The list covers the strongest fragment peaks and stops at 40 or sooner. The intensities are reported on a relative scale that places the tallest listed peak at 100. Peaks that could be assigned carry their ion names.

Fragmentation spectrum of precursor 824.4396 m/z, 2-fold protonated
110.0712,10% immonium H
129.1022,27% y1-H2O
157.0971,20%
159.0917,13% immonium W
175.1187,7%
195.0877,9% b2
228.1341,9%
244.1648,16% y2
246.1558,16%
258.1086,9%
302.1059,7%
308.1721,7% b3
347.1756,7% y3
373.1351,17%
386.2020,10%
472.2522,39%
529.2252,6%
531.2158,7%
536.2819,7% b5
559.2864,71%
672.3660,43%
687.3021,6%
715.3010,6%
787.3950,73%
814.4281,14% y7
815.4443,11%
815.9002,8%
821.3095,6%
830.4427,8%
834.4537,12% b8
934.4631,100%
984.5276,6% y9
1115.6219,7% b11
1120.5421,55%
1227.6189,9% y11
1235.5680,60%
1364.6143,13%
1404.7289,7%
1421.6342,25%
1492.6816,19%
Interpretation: HGLIDQGLPALWCPK
Probability: 0.99
Mods: none; Calculated monoisotopic mass: 1646.8603 Da; Precursor mass error: +2.6 ppm; Share of listed intensity explained: 18%; Bond coverage: 9 of 14; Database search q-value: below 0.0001; Protein match: AMP-dependent synthetase and ligase (Amuc_1720, B2UMI2); Position in protein: 671-685; Taxon: Akkermansia muciniphila; Observed mass: 1646.865 Da; Order taken from the database: H1-G2, G7-L8, P9-L11, P14-K15
Further peaks fit a co-eluting peptide: GVAGEDWFDISPEAR, 2+, precursor 824.88. Ions: b2 157.0971, y1 175.1187, b3 228.1341, y2 246.1558, y4 472.2522, b6 529.2252, y5 559.2864, y6 672.3660, b7 715.3010, y7 787.3950, y8 934.4631, y9 1120.5421, y10 1235.5680, y11 1364.6143, y12 1421.6342

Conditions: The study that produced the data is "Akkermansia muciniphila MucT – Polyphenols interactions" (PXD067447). The sample is from Akkermansia muciniphila ATCC BAA-835. Recorded for this sample: strain: MucT (ATCC BAA-835); material: cells; medium: basal medium; treatment: vehicle control; time: 21 h. Digestion: trypsin. MS instrument: Orbitrap Exploris 480 | fragmentation: HCD.